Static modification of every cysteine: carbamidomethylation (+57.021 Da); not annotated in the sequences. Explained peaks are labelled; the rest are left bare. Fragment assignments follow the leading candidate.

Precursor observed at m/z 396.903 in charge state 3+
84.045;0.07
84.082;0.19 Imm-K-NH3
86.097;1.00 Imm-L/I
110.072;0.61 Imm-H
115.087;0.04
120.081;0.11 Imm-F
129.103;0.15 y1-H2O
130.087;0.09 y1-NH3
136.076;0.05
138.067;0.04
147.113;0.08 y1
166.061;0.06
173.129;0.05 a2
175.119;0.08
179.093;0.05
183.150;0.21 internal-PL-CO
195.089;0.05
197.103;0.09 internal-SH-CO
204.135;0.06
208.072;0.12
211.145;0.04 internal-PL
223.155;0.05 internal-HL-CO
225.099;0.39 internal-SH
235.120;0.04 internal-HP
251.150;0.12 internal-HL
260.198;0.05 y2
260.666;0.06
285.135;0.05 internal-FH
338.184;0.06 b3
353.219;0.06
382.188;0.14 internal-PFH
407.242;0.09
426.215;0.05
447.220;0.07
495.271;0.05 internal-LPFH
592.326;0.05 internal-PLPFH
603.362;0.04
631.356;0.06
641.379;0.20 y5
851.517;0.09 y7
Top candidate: ISHPLPFHLK
Estimated confidence: 90%
Could also be: none
PTMs: none
Chemical formula: C58H89N15O12
Monoisotopic mass: 1187.6815 Da
Intensity explained: 79%
Cleavages seen: 4 of 9
Species: Nitrospira moscoviensis

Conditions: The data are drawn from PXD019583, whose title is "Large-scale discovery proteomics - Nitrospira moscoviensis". The specimen is from Nitrospira moscoviensis. Recorded for this sample: strain: M-1; genome: NZ_CP011801.1; material: cells; medium: NOB mineral salts medium with nitrite; setting: membrane bioreactor, steady state; extract: membrane protein fraction (DDM solubilised). Protease: trypsin. The measurements were made on Q Exactive.